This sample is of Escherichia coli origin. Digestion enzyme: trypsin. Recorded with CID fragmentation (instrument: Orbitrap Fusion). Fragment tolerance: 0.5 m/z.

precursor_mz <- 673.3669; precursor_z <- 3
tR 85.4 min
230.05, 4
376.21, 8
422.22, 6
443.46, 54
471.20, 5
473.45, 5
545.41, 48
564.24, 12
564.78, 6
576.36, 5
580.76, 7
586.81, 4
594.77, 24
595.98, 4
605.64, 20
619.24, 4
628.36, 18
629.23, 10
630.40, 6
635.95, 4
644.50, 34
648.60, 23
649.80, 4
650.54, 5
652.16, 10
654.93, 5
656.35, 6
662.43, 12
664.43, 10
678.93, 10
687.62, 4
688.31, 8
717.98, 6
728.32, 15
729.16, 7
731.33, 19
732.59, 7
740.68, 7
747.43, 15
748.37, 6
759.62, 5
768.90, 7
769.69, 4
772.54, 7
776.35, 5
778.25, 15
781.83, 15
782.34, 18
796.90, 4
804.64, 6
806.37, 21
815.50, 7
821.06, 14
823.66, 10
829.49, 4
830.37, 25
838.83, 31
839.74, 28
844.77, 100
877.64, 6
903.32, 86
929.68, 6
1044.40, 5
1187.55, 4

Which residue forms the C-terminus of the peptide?
R = arginine.

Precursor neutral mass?
The calculation (m/z − 1.00728) × 3 returns 2017.079 Da.

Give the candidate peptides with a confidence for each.
* [TMT6plex]-TVLHYMDVVSVPLC[Carbamidomethyl]R [99%]

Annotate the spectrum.
y_4 or b_7^2 at 545.41, b_8^2 at 594.77, y_5 or b_9^2 at 644.50, b_4-H2O at 662.43, b_10-H2O^2 at 678.93, y_6 at 731.33, y_7 at 830.37, y_14^2 at 844.77, y_8 at 929.68

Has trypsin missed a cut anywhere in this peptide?
No missed sites.